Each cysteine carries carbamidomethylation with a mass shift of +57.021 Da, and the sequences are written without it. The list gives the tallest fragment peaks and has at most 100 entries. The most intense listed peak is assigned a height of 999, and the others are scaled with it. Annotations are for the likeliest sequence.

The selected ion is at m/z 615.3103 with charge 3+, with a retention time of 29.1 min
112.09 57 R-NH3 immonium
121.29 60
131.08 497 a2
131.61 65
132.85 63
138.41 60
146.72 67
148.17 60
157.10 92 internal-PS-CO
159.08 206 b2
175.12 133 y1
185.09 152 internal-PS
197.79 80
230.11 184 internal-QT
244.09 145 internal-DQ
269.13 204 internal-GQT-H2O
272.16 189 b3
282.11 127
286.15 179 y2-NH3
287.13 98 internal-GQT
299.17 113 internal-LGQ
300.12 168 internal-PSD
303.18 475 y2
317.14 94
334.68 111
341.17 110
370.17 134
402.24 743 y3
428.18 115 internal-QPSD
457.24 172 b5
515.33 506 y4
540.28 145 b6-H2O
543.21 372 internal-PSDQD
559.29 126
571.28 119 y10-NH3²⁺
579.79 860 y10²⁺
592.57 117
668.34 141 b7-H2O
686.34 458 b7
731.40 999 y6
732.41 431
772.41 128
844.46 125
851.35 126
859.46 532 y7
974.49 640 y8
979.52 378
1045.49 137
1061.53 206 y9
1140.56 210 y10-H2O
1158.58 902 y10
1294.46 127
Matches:
1. SALGQTQPSDQDTLVQR (prob. 99%)
Theoretical neutral mass: 1842.9072 Da
Precursor error: +1.0 ppm
Share of listed intensity explained: 79%
Backbone bonds with an ion: 12 of 16
From protein: PDZ and LIM domain protein 5 (PDLIM5, Q96HC4)
Position in protein: 391-407
Taxon: Homo sapiens
Stretches of unproven order: S1-A2, G4-Q5, T6-Q7, D12-T13

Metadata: The sample analysed here came from Homo sapiens. For these spectra the fragmentation method was HCD.